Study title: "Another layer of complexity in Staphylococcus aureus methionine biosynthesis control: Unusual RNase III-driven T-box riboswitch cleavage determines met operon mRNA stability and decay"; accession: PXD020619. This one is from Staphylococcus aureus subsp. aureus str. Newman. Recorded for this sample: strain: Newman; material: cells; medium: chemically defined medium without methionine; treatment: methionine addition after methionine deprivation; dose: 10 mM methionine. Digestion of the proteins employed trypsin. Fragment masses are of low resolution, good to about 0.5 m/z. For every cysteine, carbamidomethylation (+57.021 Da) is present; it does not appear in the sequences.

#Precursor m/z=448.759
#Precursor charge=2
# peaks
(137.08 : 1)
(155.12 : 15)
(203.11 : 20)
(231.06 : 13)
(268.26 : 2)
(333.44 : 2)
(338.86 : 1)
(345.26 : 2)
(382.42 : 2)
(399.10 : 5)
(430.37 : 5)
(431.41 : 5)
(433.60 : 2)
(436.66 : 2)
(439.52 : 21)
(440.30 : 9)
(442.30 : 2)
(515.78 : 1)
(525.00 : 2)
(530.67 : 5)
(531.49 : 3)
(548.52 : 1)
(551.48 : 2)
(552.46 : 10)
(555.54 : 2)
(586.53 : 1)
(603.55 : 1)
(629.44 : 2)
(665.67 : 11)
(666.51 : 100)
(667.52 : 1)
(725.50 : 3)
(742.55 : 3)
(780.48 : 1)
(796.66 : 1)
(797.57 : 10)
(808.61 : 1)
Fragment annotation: y1 155.12, a2 203.11, b2 231.06, y2 268.26, b3 345.26, prec-H2O 2+ 439.52, y5 552.46, b6 629.44, y6 666.51, y6 M+1 667.52, b7-NH3 725.50, b7 742.55, y7 797.57
Assignment: VMNGNIIK(+8.01), near certain, 99%
Modifications: a heavy SILAC label on K8 | Calculated monoisotopic mass: 895.5041 Da | Cleavages seen: 5 of 7 | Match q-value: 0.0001 | From protein: ABC transporter ATP-binding protein (NWMN_1867, A0A0H3K9G3) | Location: 45-52 | Order not shown by the fragments: G4-I6